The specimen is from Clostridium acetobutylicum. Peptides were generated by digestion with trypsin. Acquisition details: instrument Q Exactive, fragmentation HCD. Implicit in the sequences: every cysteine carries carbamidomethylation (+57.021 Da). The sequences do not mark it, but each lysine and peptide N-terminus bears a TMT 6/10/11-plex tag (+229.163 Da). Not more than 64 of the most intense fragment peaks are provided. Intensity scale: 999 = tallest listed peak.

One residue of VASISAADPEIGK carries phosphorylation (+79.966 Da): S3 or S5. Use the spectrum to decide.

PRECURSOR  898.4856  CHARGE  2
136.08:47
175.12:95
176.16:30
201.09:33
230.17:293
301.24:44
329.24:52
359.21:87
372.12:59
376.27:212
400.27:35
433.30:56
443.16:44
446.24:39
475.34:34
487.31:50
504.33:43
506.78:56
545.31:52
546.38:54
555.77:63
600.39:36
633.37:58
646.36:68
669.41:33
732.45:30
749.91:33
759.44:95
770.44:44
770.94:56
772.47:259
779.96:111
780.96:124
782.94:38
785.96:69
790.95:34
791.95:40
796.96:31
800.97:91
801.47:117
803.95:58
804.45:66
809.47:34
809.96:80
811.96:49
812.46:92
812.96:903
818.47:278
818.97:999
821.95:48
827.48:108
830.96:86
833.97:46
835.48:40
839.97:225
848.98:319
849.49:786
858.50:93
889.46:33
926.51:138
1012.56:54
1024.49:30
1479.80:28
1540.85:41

Supporting ion data: b3 at 487.31 and b4 at 600.39. Fit: S5, not S3. VASIS[Phospho]AADPEIGK, with S5 as the site.

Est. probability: 99%
Fragment ions:
376.27,y1
433.30,y2
546.38,y3
772.47,y5
329.24,b1
400.27,b2
487.31,b3
600.39,b4
1024.49,b8
669.41,b5-H3PO4
926.51,b8-H3PO4
301.24,a1
849.49,parent-H3PO4++
230.17,cleaved tag